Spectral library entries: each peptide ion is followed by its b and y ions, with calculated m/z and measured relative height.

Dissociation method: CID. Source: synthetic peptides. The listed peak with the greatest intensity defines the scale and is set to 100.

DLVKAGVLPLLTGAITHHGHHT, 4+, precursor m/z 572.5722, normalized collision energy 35
m/z 197.595 (I=1) [y3++]  m/z 226.106 (I=1) [y4++]  m/z 228.644 (I=1) [b4++]  m/z 229.118 (I=3) [b2]
m/z 242.446 (I=1) [y6+++]  m/z 257.124 (I=1) [y2]  m/z 264.163 (I=1) [b5++]  m/z 276.128 (I=1) [y7+++]
m/z 294.635 (I=1) [y5++]  m/z 328.187 (I=3) [b3]  m/z 337.502 (I=1) [y9+++]  m/z 342.208 (I=1) [b7++]
m/z 356.509 (I=6) [y10+++]  m/z 390.192 (I=2) [y11+++]  m/z 394.183 (I=1) [y3]  m/z 398.750 (I=7) [b8++]
m/z 413.689 (I=1) [y7++]  m/z 427.886 (I=5) [y12+++]  m/z 447.276 (I=12) [b9++]  m/z 451.205 (I=1) [y4]
m/z 456.282 (I=1) [b4]  m/z 465.581 (I=1) [y13+++]  m/z 470.231 (I=6) [y8++]  m/z 503.818 (I=6) [b10++]
m/z 505.749 (I=2) [y9++]  m/z 527.319 (I=1) [b5]  m/z 534.260 (I=30) [y10++]  m/z 535.627 (I=14) [y15+++]
m/z 560.360 (I=10) [b11++]  m/z 567.342 (I=1) [b17+++]  m/z 568.650 (I=1) [y16+++]  m/z 584.340 (I=1) [b6]
m/z 584.784 (I=32) [y11++]  m/z 587.657 (I=1) [y17+++]  m/z 588.264 (I=2) [y5]  m/z 610.884 (I=8) [b12++]
m/z 611.336 (I=9) [y18+++]  m/z 613.028 (I=1) [b18+++]  m/z 639.395 (I=1) [b13++]  m/z 641.326 (I=47) [y12++]
m/z 674.914 (I=1) [b14++]  m/z 677.721 (I=1) [b20+++]  m/z 683.409 (I=28) [b7]  m/z 687.057 (I=8) [y20+++]
m/z 697.868 (I=18) [y13++]  m/z 724.752 (I=1) [y21+++]  m/z 725.323 (I=1) [y6]  m/z 731.456 (I=1) [b15++]
m/z 746.394 (I=100) [y14++]  m/z 796.493 (I=45) [b8]  m/z 802.936 (I=1) [y15++]  m/z 826.370 (I=1) [y7]
m/z 850.509 (I=1) [b17++]  m/z 852.471 (I=1) [y16++]  m/z 893.545 (I=1) [b9]  m/z 916.500 (I=1) [y18++]
m/z 939.454 (I=1) [y8]  m/z 947.549 (I=1) [b19++]  m/z 980.547 (I=1) [y19++]  m/z 1006.630 (I=10) [b10]
m/z 1010.492 (I=1) [y9]  m/z 1067.513 (I=1) [y10]  m/z 1084.608 (I=1) [b21++]  m/z 1119.714 (I=1) [b11]
m/z 1168.561 (I=1) [y11]  m/z 1220.761 (I=1) [b12]  m/z 1281.645 (I=1) [y12]  m/z 1348.820 (I=1) [b14]

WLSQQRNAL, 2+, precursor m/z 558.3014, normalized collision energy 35
m/z 159.095 (I=1) [W immonium]  m/z 203.139 (I=1) [y2]  m/z 237.145 (I=1) [y4++]  m/z 300.171 (I=25) [b2]
m/z 301.174 (I=3) [y5++]  m/z 317.182 (I=2) [y3]  m/z 365.204 (I=1) [y6++]  m/z 387.203 (I=7) [b3]
m/z 400.214 (I=2) [b6++]  m/z 408.720 (I=4) [y7++]  m/z 457.236 (I=9) [b7++]  m/z 465.262 (I=2) [y8++]
m/z 473.283 (I=11) [y4]  m/z 492.754 (I=40) [b8++]  m/z 515.261 (I=3) [b4]  m/z 601.342 (I=14) [y5]
m/z 643.320 (I=3) [b5]  m/z 729.400 (I=12) [y6]  m/z 799.421 (I=14) [b6]  m/z 816.432 (I=100) [y7]
m/z 913.464 (I=3) [b7]  m/z 929.516 (I=5) [y8]  m/z 984.501 (I=2) [b8]

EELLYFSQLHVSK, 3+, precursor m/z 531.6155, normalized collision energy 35
m/z 167.110 (I=1) [y3++]  m/z 234.145 (I=1) [y2]  m/z 235.640 (I=1) [y4++]  m/z 259.092 (I=1) [b2]
m/z 292.182 (I=1) [y5++]  m/z 333.213 (I=1) [y3]  m/z 356.211 (I=1) [y6++]  m/z 372.177 (I=1) [b3]
m/z 399.727 (I=17) [y7++]  m/z 470.272 (I=1) [y4]  m/z 473.261 (I=96) [y8++]  m/z 485.261 (I=1) [b4]
m/z 554.793 (I=100) [y9++]  m/z 583.356 (I=1) [y5]  m/z 611.335 (I=15) [y10++]  m/z 648.324 (I=1) [b5]
m/z 667.877 (I=15) [y11++]  m/z 680.351 (I=1) [b11++]  m/z 711.415 (I=1) [y6]  m/z 732.398 (I=1) [y12++]
m/z 795.392 (I=1) [b6]  m/z 798.447 (I=1) [y7]  m/z 882.424 (I=1) [b7]  m/z 945.515 (I=1) [y8]
m/z 1010.483 (I=1) [b8]

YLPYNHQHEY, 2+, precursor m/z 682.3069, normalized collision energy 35
m/z 277.155 (I=2) [b2]  m/z 311.124 (I=1) [y2]  m/z 357.154 (I=1) [y5++]  m/z 374.207 (I=1) [b3]
m/z 414.175 (I=1) [y6++]  m/z 448.183 (I=1) [y3]  m/z 527.249 (I=1) [b8++]  m/z 537.271 (I=1) [b4]
m/z 544.233 (I=100) [y8++]  m/z 576.241 (I=2) [y4]  m/z 591.770 (I=8) [b9++]  m/z 600.775 (I=3) [y9++]
m/z 651.314 (I=1) [b5]  m/z 713.300 (I=2) [y5]  m/z 788.373 (I=2) [b6]  m/z 827.343 (I=2) [y6]
m/z 916.431 (I=1) [b7]  m/z 990.406 (I=1) [y7]  m/z 1053.490 (I=2) [b8]  m/z 1087.459 (I=16) [y8]
m/z 1182.533 (I=1) [b9]  m/z 1200.543 (I=1) [y9]

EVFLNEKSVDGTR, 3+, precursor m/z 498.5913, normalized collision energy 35
m/z 167.098 (I=1) [y3++]  m/z 175.119 (I=1) [y1]  m/z 224.611 (I=5) [y4++]  m/z 229.118 (I=3) [b2]
m/z 274.145 (I=8) [y5++]  m/z 276.167 (I=1) [y2]  m/z 317.661 (I=3) [y6++]  m/z 333.188 (I=25) [y3]
m/z 376.187 (I=1) [b3]  m/z 381.709 (I=10) [y7++]  m/z 446.230 (I=41) [y8++]  m/z 448.215 (I=100) [y4]
m/z 474.245 (I=2) [b8++]  m/z 489.271 (I=4) [b4]  m/z 503.252 (I=16) [y9++]  m/z 523.779 (I=2) [b9++]
m/z 547.283 (I=13) [y5]  m/z 559.794 (I=31) [y10++]  m/z 581.293 (I=2) [b10++]  m/z 603.314 (I=1) [b5]
m/z 609.804 (I=1) [b11++]  m/z 633.328 (I=59) [y11++]  m/z 634.315 (I=24) [y6]  m/z 660.328 (I=1) [b12++]
m/z 682.862 (I=1) [y12++]  m/z 732.356 (I=1) [b6]  m/z 762.410 (I=3) [y7]  m/z 860.451 (I=1) [b7]
m/z 891.453 (I=1) [y8]  m/z 947.483 (I=1) [b8]  m/z 1005.496 (I=1) [y9]  m/z 1046.552 (I=1) [b9]

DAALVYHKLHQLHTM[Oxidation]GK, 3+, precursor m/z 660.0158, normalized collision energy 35
m/z 187.071 (I=2) [b2]  m/z 204.134 (I=1) [y2]  m/z 258.108 (I=21) [b3]  m/z 295.142 (I=1) [y5++]
m/z 351.170 (I=1) [y3]  m/z 371.193 (I=14) [b4]  m/z 415.713 (I=1) [y7++]  m/z 449.743 (I=1) [b8++]
m/z 452.217 (I=6) [y4]  m/z 470.261 (I=6) [b5]  m/z 484.243 (I=7) [y8++]  m/z 506.285 (I=1) [b9++]
m/z 540.785 (I=4) [y9++]  m/z 574.814 (I=29) [b10++]  m/z 589.276 (I=7) [y5]  m/z 604.832 (I=10) [y10++]
m/z 633.324 (I=12) [b6]  m/z 638.844 (I=100) [b11++]  m/z 673.362 (I=15) [y11++]  m/z 695.385 (I=9) [b12++]
m/z 702.360 (I=7) [y6]  m/z 754.893 (I=78) [y12++]  m/z 763.915 (I=6) [b13++]  m/z 770.383 (I=3) [b7]
m/z 804.427 (I=71) [y13++]  m/z 814.439 (I=3) [b14++]  m/z 830.419 (I=9) [y7]  m/z 860.969 (I=31) [y14++]
m/z 887.956 (I=5) [b15++]  m/z 896.488 (I=18) [y15++]  m/z 898.478 (I=2) [b8]  m/z 916.467 (I=4) [b16++]
m/z 932.007 (I=1) [y16++]  m/z 967.478 (I=3) [y8]  m/z 1011.562 (I=2) [b9]  m/z 1080.562 (I=2) [y9]
m/z 1148.621 (I=2) [b10]  m/z 1208.657 (I=1) [y10]  m/z 1276.680 (I=1) [b11]  m/z 1389.764 (I=1) [b12]

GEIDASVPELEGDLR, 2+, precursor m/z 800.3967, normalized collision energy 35
m/z 288.203 (I=1) [y2]  m/z 300.155 (I=1) [b3]  m/z 403.230 (I=1) [y3]  m/z 415.182 (I=1) [b4]
m/z 416.214 (I=1) [y7++]  m/z 460.251 (I=4) [y4]  m/z 464.740 (I=1) [y8++]  m/z 486.219 (I=3) [b5]
m/z 514.275 (I=1) [y9++]  m/z 557.791 (I=1) [y10++]  m/z 573.251 (I=3) [b6]  m/z 589.294 (I=3) [y5]
m/z 593.309 (I=1) [y11++]  m/z 650.823 (I=1) [y12++]  m/z 672.320 (I=23) [b7]  m/z 702.378 (I=1) [y6]
m/z 707.365 (I=3) [y13++]  m/z 769.373 (I=1) [b8]  m/z 771.886 (I=1) [y14++]  m/z 831.421 (I=1) [y7]
m/z 898.415 (I=1) [b9]  m/z 928.473 (I=100) [y8]  m/z 1011.499 (I=1) [b10]  m/z 1027.542 (I=8) [y9]
m/z 1114.574 (I=9) [y10]  m/z 1140.542 (I=2) [b11]  m/z 1185.611 (I=3) [y11]  m/z 1197.563 (I=1) [b12]
m/z 1300.638 (I=2) [y12]  m/z 1312.590 (I=1) [b13]  m/z 1413.722 (I=1) [y13]  m/z 1425.674 (I=1) [b14]

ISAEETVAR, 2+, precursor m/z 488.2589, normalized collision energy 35
m/z 175.119 (I=4) [y1]  m/z 201.123 (I=30) [b2]  m/z 223.640 (I=1) [y4++]  m/z 246.156 (I=10) [y2]
m/z 272.160 (I=2) [b3]  m/z 288.161 (I=3) [y5++]  m/z 345.224 (I=11) [y3]  m/z 352.682 (I=1) [y6++]
m/z 388.201 (I=11) [y7++]  m/z 401.203 (I=13) [b4]  m/z 431.717 (I=6) [y8++]  m/z 446.272 (I=26) [y4]
m/z 530.246 (I=7) [b5]  m/z 575.315 (I=40) [y5]  m/z 631.293 (I=2) [b6]  m/z 704.357 (I=33) [y6]
m/z 730.362 (I=3) [b7]  m/z 775.394 (I=100) [y7]  m/z 801.399 (I=3) [b8]  m/z 862.427 (I=40) [y8]

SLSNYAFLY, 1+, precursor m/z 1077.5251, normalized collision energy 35
m/z 402.198 (I=1) [b4]  m/z 442.234 (I=1) [y3]  m/z 513.271 (I=2) [y4]  m/z 565.262 (I=20) [b5]
m/z 636.299 (I=14) [b6]  m/z 676.334 (I=5) [y5]  m/z 783.367 (I=51) [b7]  m/z 790.377 (I=3) [y6]
m/z 877.409 (I=7) [y7]  m/z 896.451 (I=100) [b8]  m/z 990.493 (I=1) [y8]

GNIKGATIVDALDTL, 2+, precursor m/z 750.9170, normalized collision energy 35
m/z 233.150 (I=2) [y2]  m/z 285.156 (I=1) [b3]  m/z 348.177 (I=4) [y3]  m/z 378.224 (I=1) [b8++]
m/z 413.251 (I=2) [b4]  m/z 427.758 (I=1) [b9++]  m/z 461.261 (I=3) [y4]  m/z 470.272 (I=1) [b5]
m/z 485.272 (I=3) [b10++]  m/z 520.790 (I=6) [b11++]  m/z 532.298 (I=3) [y5]  m/z 541.309 (I=6) [b6]
m/z 577.332 (I=8) [b12++]  m/z 608.843 (I=1) [y12++]  m/z 634.846 (I=12) [b13++]  m/z 642.357 (I=7) [b7]
m/z 647.325 (I=12) [y6]  m/z 665.385 (I=3) [y13++]  m/z 685.370 (I=100) [b14++]  m/z 722.406 (I=3) [y14++]
m/z 755.441 (I=5) [b8]  m/z 854.509 (I=31) [b9]  m/z 859.477 (I=5) [y8]  m/z 960.525 (I=4) [y9]
m/z 969.536 (I=11) [b10]  m/z 1031.562 (I=1) [y10]  m/z 1040.573 (I=16) [b11]  m/z 1088.583 (I=3) [y11]
m/z 1153.658 (I=23) [b12]  m/z 1216.678 (I=2) [y12]  m/z 1268.684 (I=13) [b13]  m/z 1329.762 (I=1) [y13]
m/z 1369.732 (I=1) [b14]

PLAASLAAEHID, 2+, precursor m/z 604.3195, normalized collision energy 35
m/z 211.144 (I=17) [b2]  m/z 247.129 (I=5) [y2]  m/z 282.181 (I=23) [b3]  m/z 328.156 (I=1) [y6++]
m/z 353.218 (I=20) [b4]  m/z 384.188 (I=15) [y3]  m/z 428.214 (I=1) [y8++]  m/z 440.250 (I=11) [b5]
m/z 481.259 (I=100) [b10++]  m/z 499.251 (I=1) [y10++]  m/z 513.230 (I=14) [y4]  m/z 537.801 (I=98) [b11++]
m/z 553.334 (I=21) [b6]  m/z 555.793 (I=5) [y11++]  m/z 584.267 (I=35) [y5]  m/z 624.372 (I=15) [b7]
m/z 655.305 (I=45) [y6]  m/z 695.409 (I=8) [b8]  m/z 768.389 (I=24) [y7]  m/z 824.451 (I=12) [b9]
m/z 855.421 (I=45) [y8]  m/z 926.458 (I=29) [y9]  m/z 961.510 (I=24) [b10]  m/z 997.495 (I=72) [y10]
m/z 1074.594 (I=3) [b11]  m/z 1110.579 (I=7) [y11]